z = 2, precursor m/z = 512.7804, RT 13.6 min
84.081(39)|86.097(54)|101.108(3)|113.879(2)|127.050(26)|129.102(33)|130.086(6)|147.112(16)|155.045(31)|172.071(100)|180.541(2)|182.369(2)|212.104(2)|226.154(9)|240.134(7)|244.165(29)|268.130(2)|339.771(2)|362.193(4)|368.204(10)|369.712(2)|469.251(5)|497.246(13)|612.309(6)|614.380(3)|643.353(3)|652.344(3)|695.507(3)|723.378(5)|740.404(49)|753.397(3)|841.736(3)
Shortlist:
1) GNLPNREPK, confident, 99%
Molecular formula: C43H73N15O14; Calculated monoisotopic mass: 1023.5461 Da; Mass error: +0.1 ppm; Matched intensity: 86%; Backbone bonds with an ion: 5 of 8; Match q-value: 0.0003; Order not fixed by the main ion series: G1-N2, N5-E7
Matched peaks: y1 +K = 147.112, y2 +P = 244.165, y5 +NRE = 643.353, y6 +P = 740.404, b2 +GN = 172.071, y1-H2O = 129.102, y1-NH3 = 130.086, y2-H2O = 226.154, y6-NH3 = 723.378, y6-NH3^2+ = 362.193, b2-NH3 = 155.045, b3-NH3 = 268.130, int. PN = 212.104, int. PNR = 368.204, int. PNRE = 497.246, imm(K-NH3) = 84.081, imm(L/I) = 86.097, imm(K) = 101.108

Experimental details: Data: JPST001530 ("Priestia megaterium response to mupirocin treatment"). The sample is from Priestia megaterium NBRC 15308 = ATCC 14581. Sample details: strain: NBRC 15308 (ATCC 14581). The digestion used trypsin. Data were collected on Q Exactive.